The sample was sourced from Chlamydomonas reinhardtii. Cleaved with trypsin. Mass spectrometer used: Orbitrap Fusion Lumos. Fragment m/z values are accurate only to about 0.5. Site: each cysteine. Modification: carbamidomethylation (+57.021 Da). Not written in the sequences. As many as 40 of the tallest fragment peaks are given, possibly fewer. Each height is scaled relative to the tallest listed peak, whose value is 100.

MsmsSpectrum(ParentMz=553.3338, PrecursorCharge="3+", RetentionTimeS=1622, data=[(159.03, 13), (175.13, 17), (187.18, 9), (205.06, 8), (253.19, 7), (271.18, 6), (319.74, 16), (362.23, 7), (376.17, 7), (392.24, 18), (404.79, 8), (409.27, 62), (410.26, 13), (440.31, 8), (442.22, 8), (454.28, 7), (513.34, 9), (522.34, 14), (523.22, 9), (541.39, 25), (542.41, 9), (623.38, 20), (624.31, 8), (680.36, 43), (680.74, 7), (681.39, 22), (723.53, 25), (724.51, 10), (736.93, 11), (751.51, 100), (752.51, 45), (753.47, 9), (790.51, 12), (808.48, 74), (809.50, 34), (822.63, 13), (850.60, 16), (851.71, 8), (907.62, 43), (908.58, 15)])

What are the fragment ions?
175.13 [y1 +R], 409.27 [y3 +PH], 205.06 [y3++], 522.34 [y4 +I], 623.38 [y5 +T], 680.36 [y6 +G], 808.48 [y8 +GA], 404.79 [y8++], 736.93 [y14++], 187.18 [b2 +SV], 442.22 [b4 +VR], 541.39 [b5 +V], 271.18 [b5++], 319.74 [b6++ +P], 850.60 [b8 +LV], 392.24 [y3-NH3], 790.51 [y8-H2O], 513.34 [a5], 723.53 [a7], 751.51 [b7 or y7], 907.62 [b9 or y9], 410.26 [y3 iso1], 542.41 [b5 iso1], 624.31 [y5 iso1], 809.50 [y8 iso1], 851.71 [b8 iso1]

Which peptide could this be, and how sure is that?
SVVRVPLVGAGTIPHR (0.99)

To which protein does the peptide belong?
Uncharacterized protein (CHLRE_16g659950v5, A8J8M5), residues 572 to 587; the same sequence is also encoded elsewhere (other genes: 1).

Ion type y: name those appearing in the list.
y1, y3, y4, y5, y6, y8 and y14.